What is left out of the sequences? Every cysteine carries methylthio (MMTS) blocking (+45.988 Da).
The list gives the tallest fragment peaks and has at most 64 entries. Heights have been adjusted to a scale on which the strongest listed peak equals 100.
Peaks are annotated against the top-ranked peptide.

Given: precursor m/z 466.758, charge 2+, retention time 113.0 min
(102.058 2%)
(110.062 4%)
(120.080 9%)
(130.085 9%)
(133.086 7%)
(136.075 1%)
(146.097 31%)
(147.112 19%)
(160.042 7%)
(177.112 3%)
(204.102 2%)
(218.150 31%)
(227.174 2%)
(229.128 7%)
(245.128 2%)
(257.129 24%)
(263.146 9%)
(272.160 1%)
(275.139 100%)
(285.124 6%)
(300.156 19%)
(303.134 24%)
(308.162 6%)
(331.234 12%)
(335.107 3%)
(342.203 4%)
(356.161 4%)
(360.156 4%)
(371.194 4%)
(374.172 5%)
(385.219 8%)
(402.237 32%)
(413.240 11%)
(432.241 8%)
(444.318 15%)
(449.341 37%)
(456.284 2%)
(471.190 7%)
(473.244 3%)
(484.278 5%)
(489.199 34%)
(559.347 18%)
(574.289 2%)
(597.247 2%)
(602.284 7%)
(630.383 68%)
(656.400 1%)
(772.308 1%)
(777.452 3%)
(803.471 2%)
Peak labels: 147.112 -> y1 +K | 218.150 -> y2 +A | 331.234 -> y3 +L | 444.318 -> y4 +L | 559.347 -> y5 +D | 630.383 -> y6 +A | 777.452 -> y7 +F | 303.134 -> b2 +[Delta:H(2)C(2)]-EF | 374.172 -> b3 +A | 489.199 -> b4 +D | 602.284 -> b5 +L | 130.085 -> y1-NH3 | 285.124 -> b2-H2O | 356.161 -> b3-H2O | 471.190 -> b4-H2O | 275.139 -> a2 | 574.289 -> a5 | 227.174 -> int(LL) | 300.156 -> int(ADL) | 342.203 -> int(DLL) | 413.240 -> int(ADLL) | 120.080 -> immonium F
Top candidate: [Delta:H(2)C(2)]-EFADLLAK 0.85
Mods: an acetaldehyde adduct on the N-terminus
Calculated monoisotopic mass: 931.5015 Da
Explained intensity: 65%
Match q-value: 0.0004
Protein: Carboxylic ester hydrolase (ACE-1, F6LW93)
Location: 446-453
Residues the ladder does not order: none

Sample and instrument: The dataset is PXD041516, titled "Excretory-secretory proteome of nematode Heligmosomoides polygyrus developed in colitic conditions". Species sampled: Heligmosomoides polygyrus bakeri. Protease for the digest: trypsin. Measurements were performed with LTQ Orbitrap Elite as the instrument.